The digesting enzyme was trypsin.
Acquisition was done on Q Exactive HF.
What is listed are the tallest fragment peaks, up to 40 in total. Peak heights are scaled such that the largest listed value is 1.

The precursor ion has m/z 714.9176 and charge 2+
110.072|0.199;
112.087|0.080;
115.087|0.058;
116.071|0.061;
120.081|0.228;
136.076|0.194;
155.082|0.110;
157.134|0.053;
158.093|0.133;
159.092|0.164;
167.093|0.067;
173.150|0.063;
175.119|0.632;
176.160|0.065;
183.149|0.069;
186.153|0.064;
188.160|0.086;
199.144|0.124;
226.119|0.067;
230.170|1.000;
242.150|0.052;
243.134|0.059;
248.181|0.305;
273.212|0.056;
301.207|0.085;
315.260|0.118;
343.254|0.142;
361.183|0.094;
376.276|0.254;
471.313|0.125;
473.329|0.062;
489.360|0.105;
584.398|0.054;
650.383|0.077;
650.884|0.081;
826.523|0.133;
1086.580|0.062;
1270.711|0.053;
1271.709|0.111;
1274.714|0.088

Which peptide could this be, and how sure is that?
[+229.1629]-IQLELLEADR
Conf.: high

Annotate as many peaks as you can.
m/z 112.09: immonium R-NH3
m/z 158.09: y1-NH3
m/z 175.12: y1
m/z 230.17: intact tag
m/z 315.26: a1
m/z 343.25: b1
m/z 361.18: y3
m/z 471.31: b2
m/z 584.40: b3
m/z 826.52: b5
m/z 1086.58: y9